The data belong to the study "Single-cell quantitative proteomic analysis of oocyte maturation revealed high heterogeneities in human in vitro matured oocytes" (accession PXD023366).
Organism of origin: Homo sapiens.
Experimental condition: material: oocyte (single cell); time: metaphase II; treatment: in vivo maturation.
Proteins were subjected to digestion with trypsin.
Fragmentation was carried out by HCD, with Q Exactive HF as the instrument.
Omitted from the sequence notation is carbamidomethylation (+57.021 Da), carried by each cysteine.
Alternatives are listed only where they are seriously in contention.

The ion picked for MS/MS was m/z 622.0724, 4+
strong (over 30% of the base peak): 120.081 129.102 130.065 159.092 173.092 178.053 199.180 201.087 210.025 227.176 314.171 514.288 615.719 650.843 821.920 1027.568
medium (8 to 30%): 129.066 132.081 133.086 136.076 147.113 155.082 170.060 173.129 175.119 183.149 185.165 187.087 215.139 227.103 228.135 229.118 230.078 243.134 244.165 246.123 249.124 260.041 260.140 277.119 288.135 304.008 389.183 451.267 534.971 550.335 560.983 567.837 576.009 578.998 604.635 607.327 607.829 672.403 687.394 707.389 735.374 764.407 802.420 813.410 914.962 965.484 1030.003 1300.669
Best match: AELLETWDNISWPKDHVYIR - 0.99
Calculated monoisotopic mass: 2484.2438 Da; Precursor mass error: +6.7 ppm; Explained intensity: 59%; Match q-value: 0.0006; Protein match: NACHT, LRR and PYD domains-containing protein 13 (NLRP13, Q86W25); Taxon: Homo sapiens; Neutral mass: 2484.260 Da; Residues whose order the peaks leave open: A1-E2, P13-K14, Y18-I19
Fragment ions: {"136.08": "Y immonium", "159.09": "W immonium", "173.09": "a2", "175.12": "y1", "199.18": "LL-28 internal", "201.09": "b2", "215.14": "EL-28 internal", "227.18": "LL internal", "228.14": "NI internal", "230.08": "DN internal", "243.13": "EL internal", "260.14": "TW-28 internal", "288.14": "TW internal", "314.17": "b3", "451.27": "y3", "514.29": "y8^2+", "550.34": "y4", "607.33": "y9^2+", "607.83": "y9^2+ isotope", "650.84": "y10^2+", "687.39": "y5", "707.39": "y11^2+", "764.41": "y12^2+", "802.42": "y6", "813.41": "y13-17^2+", "821.92": "y13^2+", "914.96": "y14^2+", "965.48": "y15^2+", "1027.57": "y8", "1030.00": "y16^2+", "1300.67": "y10"}